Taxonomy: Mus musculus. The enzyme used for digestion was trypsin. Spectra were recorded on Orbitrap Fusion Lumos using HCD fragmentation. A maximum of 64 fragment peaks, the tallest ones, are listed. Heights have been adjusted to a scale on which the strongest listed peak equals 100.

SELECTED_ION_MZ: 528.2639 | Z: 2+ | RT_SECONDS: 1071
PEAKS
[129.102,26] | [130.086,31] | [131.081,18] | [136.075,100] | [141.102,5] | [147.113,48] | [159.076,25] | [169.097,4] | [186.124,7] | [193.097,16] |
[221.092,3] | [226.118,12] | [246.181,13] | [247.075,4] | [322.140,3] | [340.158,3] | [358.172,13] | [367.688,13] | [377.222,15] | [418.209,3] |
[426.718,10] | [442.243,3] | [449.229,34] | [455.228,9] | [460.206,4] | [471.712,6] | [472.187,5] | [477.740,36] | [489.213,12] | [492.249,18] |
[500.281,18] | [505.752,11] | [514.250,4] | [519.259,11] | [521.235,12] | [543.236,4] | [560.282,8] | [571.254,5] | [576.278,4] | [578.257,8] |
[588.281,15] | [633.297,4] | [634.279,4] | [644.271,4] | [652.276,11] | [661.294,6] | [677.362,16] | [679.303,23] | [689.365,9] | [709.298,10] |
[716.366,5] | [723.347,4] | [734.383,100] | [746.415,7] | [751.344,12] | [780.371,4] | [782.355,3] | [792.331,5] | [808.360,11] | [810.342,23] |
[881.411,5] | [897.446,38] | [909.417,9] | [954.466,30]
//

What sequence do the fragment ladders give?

The 2+ precursor ion, m/z 528.2639, has neutral mass 1054.513 Da.

y series, C-terminal residue first, counted from water plus a proton (19.018):
y1 147.113: +128.095 = K
y2 246.181: +99.068 = V
y3 377.222: +131.041 = M
y4 492.249: +115.027 = D
y5 677.362: +185.113 = K(+57.02)
y6 734.383: +57.021 = G
y7 897.446: +163.063 = Y
y8 954.466: +57.020 = G
From the final y ion to the full peptide (MH+): 101.05 = T

b ladder (N-terminus first), start = proton (1.007):
b2 159.076: +158.069 = a mass that would fit A + S, or G + T
b3 322.140: +163.064 = Y
b? 679.303: +357.163 = an open gap
b? 810.342: +131.039 = M
b? 909.417: +99.075 = V
From the last b ion to the whole peptide (MH+, less water): 128.09 = K

Matched to TGYGK(cam)DMVK, 1054.512 Da calc.

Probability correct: 90%
Fragment matches:
* 129.102 = y1-H2O
* 130.086 = y1-NH3
* 131.081 = a2
* 136.075 = immonium Y
* 147.113 = y1
* 159.076 = b2
* 193.097 = int GY-CO
* 221.092 = int GY
* 246.181 = y2
* 247.075 = int DM
* 322.140 = b3
* 340.158 = b6++
* 358.172 = int GK(cam)D
* 377.222 = y3
* 449.229 = y7++
* 477.740 = y8++
* 489.213 = int GK(cam)DM
* 492.249 = y4
* 519.259 = parent-H2O++
* 521.235 = int YGK(cam)D
* 661.294 = b6-H2O
* 677.362 = y5
* 679.303 = b6
* 716.366 = y6-H2O
* 734.383 = y6
* 782.355 = a7
* 792.331 = b7-H2O
* 810.342 = b7
* 897.446 = y7
* 909.417 = b8
* 954.466 = y8